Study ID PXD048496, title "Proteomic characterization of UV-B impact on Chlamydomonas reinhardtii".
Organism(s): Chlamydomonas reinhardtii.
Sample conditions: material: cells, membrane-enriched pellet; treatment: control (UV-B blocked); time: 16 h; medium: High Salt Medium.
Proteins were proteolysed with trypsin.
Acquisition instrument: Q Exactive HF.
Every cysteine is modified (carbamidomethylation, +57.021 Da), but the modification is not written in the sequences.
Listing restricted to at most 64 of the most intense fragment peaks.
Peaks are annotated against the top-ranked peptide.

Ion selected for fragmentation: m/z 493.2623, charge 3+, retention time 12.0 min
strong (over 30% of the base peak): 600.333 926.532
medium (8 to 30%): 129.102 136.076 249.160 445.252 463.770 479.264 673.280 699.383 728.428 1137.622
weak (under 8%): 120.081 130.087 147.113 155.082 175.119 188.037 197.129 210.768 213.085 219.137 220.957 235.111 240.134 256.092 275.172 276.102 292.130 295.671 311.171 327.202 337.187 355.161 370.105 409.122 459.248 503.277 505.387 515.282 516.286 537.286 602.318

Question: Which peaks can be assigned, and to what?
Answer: y1 147.113, y4 503.277, y5 600.333, y6 728.428, y8 926.532, y8(2+) 463.770, y9(2+) 537.286, y1-H2O 129.102, y1-NH3 130.087, y11-CH4SO 1137.622, a2 249.160, int(AGM[Oxidation]) 276.102, int(YAG) 292.130, int(PTK) 327.202, int(PEQ) 355.161, Y immonium 136.076

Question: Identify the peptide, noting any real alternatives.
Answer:
#1 LYAGM[Oxidation]PTKPEQVK (near certain)

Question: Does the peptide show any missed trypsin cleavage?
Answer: Missed sites: 0.